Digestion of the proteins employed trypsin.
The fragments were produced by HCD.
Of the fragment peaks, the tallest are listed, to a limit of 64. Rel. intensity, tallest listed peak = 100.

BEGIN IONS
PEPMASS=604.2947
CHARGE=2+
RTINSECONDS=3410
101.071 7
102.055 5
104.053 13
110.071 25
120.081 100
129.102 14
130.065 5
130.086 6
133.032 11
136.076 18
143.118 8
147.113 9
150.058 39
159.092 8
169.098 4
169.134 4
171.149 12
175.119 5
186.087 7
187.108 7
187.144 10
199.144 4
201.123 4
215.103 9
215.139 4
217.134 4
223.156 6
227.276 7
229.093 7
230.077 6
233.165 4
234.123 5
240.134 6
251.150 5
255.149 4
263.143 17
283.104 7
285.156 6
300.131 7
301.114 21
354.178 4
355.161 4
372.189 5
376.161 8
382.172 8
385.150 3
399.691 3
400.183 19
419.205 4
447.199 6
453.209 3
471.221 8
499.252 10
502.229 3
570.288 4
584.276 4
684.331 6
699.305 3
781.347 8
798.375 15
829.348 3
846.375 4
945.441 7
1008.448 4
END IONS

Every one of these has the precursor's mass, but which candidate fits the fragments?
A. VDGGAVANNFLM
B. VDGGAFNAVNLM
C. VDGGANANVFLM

The answer is VDGGAVANNFLM, option A. Ion matches (b and y): 9 for A, 5 for B and 7 for C.

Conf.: secure
Assignments: y1 at 150.06; y2 at 263.14; b2 at 215.10; b5 at 400.18; b6 at 499.25; b7 at 570.29; b8 at 684.33; b9 at 798.38; b10 at 945.44; b5-H2O at 382.17; b9-NH3 at 781.35; a2 at 187.11; a5 at 372.19; internal-AN at 186.09; internal-NN at 229.09; internal-DGG at 230.08; internal-VAN at 285.16; internal-ANN at 300.13; internal-DGGA at 301.11; internal-NNF at 376.16; internal-ANNF at 447.20; imm M at 104.05; imm F at 120.08